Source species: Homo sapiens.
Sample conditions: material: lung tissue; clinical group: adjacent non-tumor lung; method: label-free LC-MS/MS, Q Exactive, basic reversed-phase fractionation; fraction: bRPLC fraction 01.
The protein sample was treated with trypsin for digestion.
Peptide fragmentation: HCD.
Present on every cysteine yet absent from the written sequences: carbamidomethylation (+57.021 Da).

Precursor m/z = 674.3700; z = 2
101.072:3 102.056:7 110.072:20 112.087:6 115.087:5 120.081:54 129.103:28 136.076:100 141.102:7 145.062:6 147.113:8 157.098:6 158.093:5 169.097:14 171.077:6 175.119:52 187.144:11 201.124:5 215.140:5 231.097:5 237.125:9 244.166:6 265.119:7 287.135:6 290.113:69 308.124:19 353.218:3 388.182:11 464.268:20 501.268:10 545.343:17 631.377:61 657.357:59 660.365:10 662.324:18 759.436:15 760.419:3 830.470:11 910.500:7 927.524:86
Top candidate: [Carbamyl]-TYLPAVDEKLR
Chance of being right: 0.99
Could also be: none close
PTMs: carbamylation on the N-terminus; Elemental formula: C60H98N16O19; Calculated monoisotopic mass: 1346.7194 Da; Intensity explained: 56%; Backbone bonds with an ion: 8 of 10
Peak annotations: 102.06 [imm E], 112.09 [imm R-NH3], 136.08 [imm Y], 141.10 [internal-PA-CO], 145.06 [b1+], 158.09 [y1-NH3+], 169.10 [internal-PA], 175.12 [y1+], 290.11 [b2-H2O+], 308.12 [b2+], 464.27 [y8++], 545.34 [y4+], 660.37 [y5+], 759.44 [y6+], 830.47 [y7+], 910.50 [y8-NH3+], 927.52 [y8+]